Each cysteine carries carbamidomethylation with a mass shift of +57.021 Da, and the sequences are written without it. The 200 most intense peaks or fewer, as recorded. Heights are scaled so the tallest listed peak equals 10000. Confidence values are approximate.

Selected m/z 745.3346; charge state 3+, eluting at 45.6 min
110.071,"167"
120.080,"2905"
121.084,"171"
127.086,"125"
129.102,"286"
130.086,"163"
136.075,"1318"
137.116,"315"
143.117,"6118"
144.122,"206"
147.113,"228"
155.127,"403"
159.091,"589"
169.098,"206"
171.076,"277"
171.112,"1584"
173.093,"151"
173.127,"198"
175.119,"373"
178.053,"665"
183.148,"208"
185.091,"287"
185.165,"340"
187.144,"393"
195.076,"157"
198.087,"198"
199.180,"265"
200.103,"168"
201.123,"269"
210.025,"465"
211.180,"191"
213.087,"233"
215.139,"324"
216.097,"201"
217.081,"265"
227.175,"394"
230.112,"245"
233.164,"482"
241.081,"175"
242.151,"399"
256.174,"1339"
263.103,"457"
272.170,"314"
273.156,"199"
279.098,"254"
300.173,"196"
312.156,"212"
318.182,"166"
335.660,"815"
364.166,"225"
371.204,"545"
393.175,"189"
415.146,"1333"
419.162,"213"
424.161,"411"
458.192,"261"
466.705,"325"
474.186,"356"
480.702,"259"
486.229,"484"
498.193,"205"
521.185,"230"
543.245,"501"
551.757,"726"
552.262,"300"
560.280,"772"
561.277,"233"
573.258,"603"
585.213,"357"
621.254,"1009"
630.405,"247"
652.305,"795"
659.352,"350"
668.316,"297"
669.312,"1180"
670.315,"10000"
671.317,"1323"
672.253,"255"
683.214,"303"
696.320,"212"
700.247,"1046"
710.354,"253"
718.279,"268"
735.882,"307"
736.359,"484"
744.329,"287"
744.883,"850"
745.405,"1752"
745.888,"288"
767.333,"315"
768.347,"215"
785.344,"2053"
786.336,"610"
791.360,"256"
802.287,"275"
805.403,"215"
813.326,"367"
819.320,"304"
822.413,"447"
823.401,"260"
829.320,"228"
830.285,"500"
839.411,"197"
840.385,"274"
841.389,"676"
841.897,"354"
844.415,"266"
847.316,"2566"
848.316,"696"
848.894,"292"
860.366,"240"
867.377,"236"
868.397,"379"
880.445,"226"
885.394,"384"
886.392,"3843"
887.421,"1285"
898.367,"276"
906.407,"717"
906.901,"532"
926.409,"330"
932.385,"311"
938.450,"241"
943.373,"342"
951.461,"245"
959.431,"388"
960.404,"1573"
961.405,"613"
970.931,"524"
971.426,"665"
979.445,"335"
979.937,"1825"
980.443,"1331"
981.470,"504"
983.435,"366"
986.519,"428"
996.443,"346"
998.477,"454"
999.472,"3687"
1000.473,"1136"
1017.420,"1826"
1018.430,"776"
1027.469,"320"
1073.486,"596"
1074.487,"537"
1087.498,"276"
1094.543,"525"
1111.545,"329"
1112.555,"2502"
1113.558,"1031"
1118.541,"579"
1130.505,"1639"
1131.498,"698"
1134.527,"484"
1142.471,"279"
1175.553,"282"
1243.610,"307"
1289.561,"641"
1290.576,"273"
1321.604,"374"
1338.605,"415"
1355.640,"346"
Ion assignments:
ion	m/z
y1	175.119
y6^2+	335.660
y7	785.344
y7^2+	393.175
y10	1112.555
b2	213.087
y7-H2O	767.333
y10-H2O	1094.543
y17-NH3^2+	959.431
b2-H2O	195.076
a2	185.091
int(GLA)	242.151
imm. F	120.080
imm. Y	136.075
imm. F 13C	121.084
y10 13C	1113.558
What it could be:
  (pyro)-QTSEGLAEYCTLIDSSSSFR [80%]
  (pyro)-QTSEGLAEYCLTIDSSSSFR [5%]
Two adjacent residues could be the other way round.
Neutral mass: 2232.982 Da

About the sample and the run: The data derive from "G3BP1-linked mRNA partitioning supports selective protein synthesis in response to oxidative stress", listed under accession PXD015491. Sample species: Homo sapiens. Sample conditions: strain: PC-3; material: cells; extract: streptavidin pull-down of APEX-biotinylated proteins; silac mix: light empty-vector APEX control and heavy APEX-G3BP1. Digestion protease: trypsin. Instrument used: Orbitrap Fusion Lumos. Fragmentation used: HCD.